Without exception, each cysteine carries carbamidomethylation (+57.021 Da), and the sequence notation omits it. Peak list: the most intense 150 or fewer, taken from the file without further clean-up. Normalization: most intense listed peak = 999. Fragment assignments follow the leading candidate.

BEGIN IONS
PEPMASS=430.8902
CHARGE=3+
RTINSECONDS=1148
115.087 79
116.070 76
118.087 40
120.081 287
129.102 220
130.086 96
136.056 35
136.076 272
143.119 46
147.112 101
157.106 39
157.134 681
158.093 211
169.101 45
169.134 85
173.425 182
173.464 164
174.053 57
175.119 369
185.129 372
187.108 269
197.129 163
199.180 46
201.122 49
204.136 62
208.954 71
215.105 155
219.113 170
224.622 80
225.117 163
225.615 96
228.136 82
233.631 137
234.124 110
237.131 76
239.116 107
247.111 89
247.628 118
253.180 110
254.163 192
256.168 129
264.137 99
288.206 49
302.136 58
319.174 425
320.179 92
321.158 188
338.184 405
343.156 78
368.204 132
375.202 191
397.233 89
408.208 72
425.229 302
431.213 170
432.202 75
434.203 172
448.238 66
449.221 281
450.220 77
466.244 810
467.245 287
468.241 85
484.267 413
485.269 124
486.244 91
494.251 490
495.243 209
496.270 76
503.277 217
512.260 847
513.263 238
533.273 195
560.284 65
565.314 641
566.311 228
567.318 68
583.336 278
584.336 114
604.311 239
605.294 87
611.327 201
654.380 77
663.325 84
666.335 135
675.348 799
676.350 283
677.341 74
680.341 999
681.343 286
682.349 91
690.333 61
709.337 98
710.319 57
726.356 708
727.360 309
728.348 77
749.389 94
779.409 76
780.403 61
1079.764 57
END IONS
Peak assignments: y1 +R (175.119); y2 +Y (338.184); y3 +Q (466.244); y4 +V (565.314); y5 +D (680.341); y6 +V (779.409); b2 +RP (254.163); b3 +N (368.204); b4 +G (425.229); b5 +S (512.260); b6 +V (611.327); b7 +D (726.356); y1-17 (158.093); y2-17 (321.158); y3-17 (449.221); b5-18 (494.251); b5-18^2 (247.628); b7-17 (709.337); b9-18^2 (468.241); a4 (397.233); a5 (484.267); a6 (583.336); SV internal (187.108); VD internal (215.105); VQ internal (228.136); SVD internal (302.136); immonium Y (136.076); y3-17 13C (450.220); y3 13C (467.245); a5 13C (485.269); b5 13C (513.263); a6 13C (584.336); y5 13C (681.343); y5 13C2 (682.349); b7 13C (727.360)
Peptide: RPNGSVDVQYR
Estimated probability: 99%
PTMs: none | Molecular formula: C54H87N19O18 | Error: +0.9 ppm | Explained intensity: 53% | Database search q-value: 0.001 | Protein: Major outer membrane protein (HMPREF0397_1003, D5RCR8) | Position in protein: 55-65 | Measured neutral mass: 1289.649 Da | Termini: one end was not made by the enzyme | Residues the ladder does not order: R1-P2

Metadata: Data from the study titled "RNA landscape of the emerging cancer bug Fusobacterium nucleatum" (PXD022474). Sample species: Fusobacterium nucleatum subsp. nucleatum ATCC 23726. Recorded for this sample: strain: ATCC 23726. Peptides were generated by digestion with trypsin. Instrument: Orbitrap Fusion (fragmentation by HCD).